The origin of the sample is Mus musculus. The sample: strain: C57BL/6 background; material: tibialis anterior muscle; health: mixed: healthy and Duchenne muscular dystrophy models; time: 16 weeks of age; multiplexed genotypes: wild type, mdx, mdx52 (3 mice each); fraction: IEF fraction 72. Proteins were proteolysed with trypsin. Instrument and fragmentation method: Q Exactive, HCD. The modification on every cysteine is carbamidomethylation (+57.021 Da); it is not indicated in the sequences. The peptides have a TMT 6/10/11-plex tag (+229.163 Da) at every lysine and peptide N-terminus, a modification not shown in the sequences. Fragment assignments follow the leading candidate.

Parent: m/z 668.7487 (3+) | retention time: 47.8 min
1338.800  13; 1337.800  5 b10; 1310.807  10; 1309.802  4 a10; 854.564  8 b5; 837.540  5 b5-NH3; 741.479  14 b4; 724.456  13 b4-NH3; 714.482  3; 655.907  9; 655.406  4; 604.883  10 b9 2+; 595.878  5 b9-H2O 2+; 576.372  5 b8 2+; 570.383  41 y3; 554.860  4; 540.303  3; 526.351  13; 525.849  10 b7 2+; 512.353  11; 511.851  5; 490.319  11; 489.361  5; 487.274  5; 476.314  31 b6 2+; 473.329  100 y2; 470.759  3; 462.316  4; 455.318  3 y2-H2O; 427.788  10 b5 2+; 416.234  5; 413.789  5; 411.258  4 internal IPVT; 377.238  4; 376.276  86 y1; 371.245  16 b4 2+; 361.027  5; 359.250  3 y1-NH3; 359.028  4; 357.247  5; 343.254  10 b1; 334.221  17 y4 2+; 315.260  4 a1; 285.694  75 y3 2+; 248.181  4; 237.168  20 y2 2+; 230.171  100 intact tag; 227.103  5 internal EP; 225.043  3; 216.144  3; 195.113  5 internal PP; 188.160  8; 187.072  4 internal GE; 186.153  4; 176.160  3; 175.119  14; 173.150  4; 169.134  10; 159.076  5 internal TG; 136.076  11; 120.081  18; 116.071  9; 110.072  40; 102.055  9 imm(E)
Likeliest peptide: LRLEIPVTGEPPPK
Match confidence: very high
Mods: only the fixed ones | Formula: C87[13C]8H160N20[15N]2O24 | Monoisotopic mass: 2003.2185 Da | Precursor mass error: +2.9 ppm | Share of listed intensity explained: 71% | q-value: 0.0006 | Protein's organism: Mus musculus | Observed mass: 2003.224 Da